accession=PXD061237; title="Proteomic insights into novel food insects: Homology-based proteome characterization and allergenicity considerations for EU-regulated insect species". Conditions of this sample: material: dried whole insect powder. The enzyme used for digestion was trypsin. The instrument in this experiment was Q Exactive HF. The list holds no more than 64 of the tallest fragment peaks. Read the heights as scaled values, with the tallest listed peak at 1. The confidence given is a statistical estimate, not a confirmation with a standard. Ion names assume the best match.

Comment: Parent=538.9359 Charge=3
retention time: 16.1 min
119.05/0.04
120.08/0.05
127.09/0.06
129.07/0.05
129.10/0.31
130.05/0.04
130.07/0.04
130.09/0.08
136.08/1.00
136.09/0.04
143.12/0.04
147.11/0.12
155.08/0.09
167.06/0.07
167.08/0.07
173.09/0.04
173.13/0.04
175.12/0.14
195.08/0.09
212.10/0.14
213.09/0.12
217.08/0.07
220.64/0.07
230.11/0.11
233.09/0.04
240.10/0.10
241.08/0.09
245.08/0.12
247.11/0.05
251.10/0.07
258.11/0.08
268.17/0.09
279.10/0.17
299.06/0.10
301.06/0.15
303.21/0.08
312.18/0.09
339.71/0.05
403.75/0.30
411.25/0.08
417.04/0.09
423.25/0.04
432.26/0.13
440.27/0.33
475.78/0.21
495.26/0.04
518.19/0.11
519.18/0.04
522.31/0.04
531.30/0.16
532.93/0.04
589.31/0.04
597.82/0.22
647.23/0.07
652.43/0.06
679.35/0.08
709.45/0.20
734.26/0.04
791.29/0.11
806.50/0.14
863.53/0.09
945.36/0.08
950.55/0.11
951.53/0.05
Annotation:
147.11: y_1 +K
303.21: y_2 +R
440.27: y_3 +H
220.64: y_3++
652.43: y_5 +IV
709.45: y_6 +G
806.50: y_7 +P
403.75: y_7++
863.53: y_8 +G
432.26: y_8++
950.55: y_9 +S
475.78: y_9++
597.82: y_11++ +DE
679.35: y_12++ +Y
258.11: b_2 +QE
129.10: y_1-H2O
130.09: y_1-NH3
423.25: y_3-NH3
522.31: y_4-NH3
531.30: y_10-H2O++
240.10: b_2-H2O
241.08: b_2-NH3
518.19: b_4-H2O
647.23: b_5-H2O
734.26: b_6-H2O
791.29: b_7-H2O
945.36: b_9-H2O
230.11: a_2
532.93: parent-H2O+++
127.09: int GP-CO
155.08: int GP
212.10: int GPG
217.08: int ES
245.08: int DE
251.10: int YD-CO
268.17: int PGI
279.10: int YD
136.08: imm. Y
Top hit: QEYDESGPGIVHRK, probability 99%
PTMs: none; Intensity explained: 76%; Bonds covered: 10 of 13; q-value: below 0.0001; Order not fixed by the main ion series: Q1-E2, D4-E5, I10-V11